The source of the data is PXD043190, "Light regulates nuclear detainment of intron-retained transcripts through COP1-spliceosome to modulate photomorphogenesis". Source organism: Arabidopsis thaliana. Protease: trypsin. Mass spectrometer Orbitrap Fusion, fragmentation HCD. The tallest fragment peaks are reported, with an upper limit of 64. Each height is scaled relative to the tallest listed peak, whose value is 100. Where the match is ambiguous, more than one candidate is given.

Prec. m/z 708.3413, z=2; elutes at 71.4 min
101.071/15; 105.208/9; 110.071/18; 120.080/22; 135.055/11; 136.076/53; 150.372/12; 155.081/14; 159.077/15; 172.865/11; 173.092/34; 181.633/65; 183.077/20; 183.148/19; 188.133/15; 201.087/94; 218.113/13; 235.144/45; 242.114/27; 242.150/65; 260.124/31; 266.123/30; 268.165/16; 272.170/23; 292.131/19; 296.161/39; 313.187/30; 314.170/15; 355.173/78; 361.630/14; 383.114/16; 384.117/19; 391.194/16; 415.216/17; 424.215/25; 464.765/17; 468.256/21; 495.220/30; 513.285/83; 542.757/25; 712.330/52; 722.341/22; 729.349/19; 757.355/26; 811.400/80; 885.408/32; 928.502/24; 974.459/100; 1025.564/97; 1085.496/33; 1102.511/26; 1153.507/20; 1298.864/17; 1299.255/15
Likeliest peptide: EALQYVDELHQA - high
PTMs: none | Chemical formula: C62H94N16O22 | Calculated monoisotopic mass: 1414.6729 Da | Explained intensity: 54% | Cleavages seen: 8 of 11 | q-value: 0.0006 | Cleavage: one end was not made by the enzyme | Order not shown by the fragments: E1-A2, D7-E8, Q11-A12
Marked peaks: Imm-Q = 101.071 | Imm-H = 110.071 | Imm-Y = 136.076 | a2 = 173.092 | b2-H2O = 183.077 | b2 = 201.087 | y2 = 218.113 | internal LQ = 242.150 | internal HQ = 266.123 | internal QY = 292.131 | b3-H2O = 296.161 | internal ALQ = 313.187 | b3 = 314.170 | y3 = 355.173 | b4-H2O = 424.215 | y4 = 468.256 | internal DELH = 495.220 | y9-H2O(2+) = 542.757 | y6 = 712.330 | y7 = 811.400 | y8 = 974.459 | y9-NH3 = 1085.496 | y9 = 1102.511